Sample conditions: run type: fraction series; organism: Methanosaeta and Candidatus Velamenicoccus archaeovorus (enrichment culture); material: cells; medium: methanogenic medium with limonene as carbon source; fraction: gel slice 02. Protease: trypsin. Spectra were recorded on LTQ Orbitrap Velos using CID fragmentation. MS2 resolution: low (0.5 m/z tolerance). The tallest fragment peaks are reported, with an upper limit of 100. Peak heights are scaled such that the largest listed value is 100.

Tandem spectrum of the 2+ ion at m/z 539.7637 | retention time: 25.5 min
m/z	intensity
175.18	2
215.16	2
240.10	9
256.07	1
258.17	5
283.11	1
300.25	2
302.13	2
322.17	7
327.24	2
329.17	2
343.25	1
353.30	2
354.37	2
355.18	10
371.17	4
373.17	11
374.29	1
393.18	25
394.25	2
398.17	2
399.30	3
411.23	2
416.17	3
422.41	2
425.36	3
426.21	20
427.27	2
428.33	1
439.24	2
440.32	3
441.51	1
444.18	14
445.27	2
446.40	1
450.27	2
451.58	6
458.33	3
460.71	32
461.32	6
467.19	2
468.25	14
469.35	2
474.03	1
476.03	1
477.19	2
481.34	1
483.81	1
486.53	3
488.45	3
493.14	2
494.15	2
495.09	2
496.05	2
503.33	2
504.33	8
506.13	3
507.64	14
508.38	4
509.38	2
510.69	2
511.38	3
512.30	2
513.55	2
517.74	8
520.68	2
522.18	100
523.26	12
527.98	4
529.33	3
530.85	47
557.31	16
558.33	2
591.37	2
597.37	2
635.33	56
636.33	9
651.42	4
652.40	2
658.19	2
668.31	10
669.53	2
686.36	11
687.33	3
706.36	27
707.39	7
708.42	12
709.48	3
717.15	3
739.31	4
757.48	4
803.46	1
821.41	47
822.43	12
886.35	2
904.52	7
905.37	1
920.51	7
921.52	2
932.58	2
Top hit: ASVDAIEAM(+15.99)R (confidence 99%)
Elemental formula: C43H75N13O17S; Monoisotopic mass: 1077.5125 Da; Precursor mass error: +0.4 ppm; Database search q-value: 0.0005; Neutral mass: 1077.513 Da
Matched peaks:
175.18 → y1
240.10 → b3-H2O
258.17 → b3
322.17 → y2
355.18 → b4-H2O
373.17 → b4
374.29 → b4 M+1
393.18 → y3
394.25 → y3 M+1
426.21 → b5-H2O
427.27 → b5-H2O M+1
444.18 → b5
445.27 → b5 M+1
460.71 → y8 2+
522.18 → y4
523.26 → y4 M+1
529.33 → a6
530.85 → precursor-H2O 2+
557.31 → b6
558.33 → b6 M+1
635.33 → y5
636.33 → y5 M+1
668.31 → b7-H2O
686.36 → b7
687.33 → b7 M+1
706.36 → y6
707.39 → y6 M+1
739.31 → b8-H2O
757.48 → b8
821.41 → y7
822.43 → y7 M+1
904.52 → b9
905.37 → b9 M+1
920.51 → y8
921.52 → y8 M+1